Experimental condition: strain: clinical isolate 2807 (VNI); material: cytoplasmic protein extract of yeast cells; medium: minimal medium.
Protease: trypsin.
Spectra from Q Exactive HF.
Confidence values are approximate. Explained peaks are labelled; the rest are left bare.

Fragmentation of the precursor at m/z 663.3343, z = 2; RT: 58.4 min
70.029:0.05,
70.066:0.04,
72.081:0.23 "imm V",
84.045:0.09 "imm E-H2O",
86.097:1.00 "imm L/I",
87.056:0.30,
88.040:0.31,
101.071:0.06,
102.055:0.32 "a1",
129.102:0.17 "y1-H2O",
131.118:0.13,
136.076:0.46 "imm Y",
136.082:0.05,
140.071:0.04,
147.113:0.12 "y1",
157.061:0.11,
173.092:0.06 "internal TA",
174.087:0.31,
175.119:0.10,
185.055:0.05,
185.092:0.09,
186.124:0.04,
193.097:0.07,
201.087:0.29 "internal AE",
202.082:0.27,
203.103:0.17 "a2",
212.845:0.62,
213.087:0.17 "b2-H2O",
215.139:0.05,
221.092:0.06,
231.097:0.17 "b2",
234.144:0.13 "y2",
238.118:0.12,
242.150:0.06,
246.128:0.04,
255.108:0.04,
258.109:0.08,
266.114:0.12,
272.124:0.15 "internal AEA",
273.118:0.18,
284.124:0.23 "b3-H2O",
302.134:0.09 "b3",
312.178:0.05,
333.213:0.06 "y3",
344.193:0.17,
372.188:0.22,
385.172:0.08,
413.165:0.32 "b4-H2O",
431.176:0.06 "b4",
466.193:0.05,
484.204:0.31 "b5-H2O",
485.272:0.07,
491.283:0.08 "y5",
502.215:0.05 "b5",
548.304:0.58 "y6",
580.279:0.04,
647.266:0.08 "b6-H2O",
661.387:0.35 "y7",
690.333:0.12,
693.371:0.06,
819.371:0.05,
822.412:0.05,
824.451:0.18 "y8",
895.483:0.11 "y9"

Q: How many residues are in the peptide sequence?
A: The peptide is 13 residues long.

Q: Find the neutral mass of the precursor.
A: In daltons, 1324.654, from (m/z − 1.00728) × 2.

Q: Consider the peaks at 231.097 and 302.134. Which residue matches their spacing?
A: Taking the difference yields 71.037, in agreement with alanine (A), residue mass 71.037.

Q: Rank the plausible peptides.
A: ETAEAYLGGTVSK
Conf.: secure

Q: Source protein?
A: Transcriptional coregulator SSA1 (SSA1, J9VZ70), residues 127 to 139 (not unique: other genes encoding it, 1).

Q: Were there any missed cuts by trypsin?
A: No missed sites.

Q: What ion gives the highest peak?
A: The peak at m/z 86.097 is assigned to imm L/I, which represents the immonium ion of leucine or isoleucine.

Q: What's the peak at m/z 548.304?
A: Peak at m/z 548.304, assigned y6: the last 6 residues (GGTVSK), charge 1+.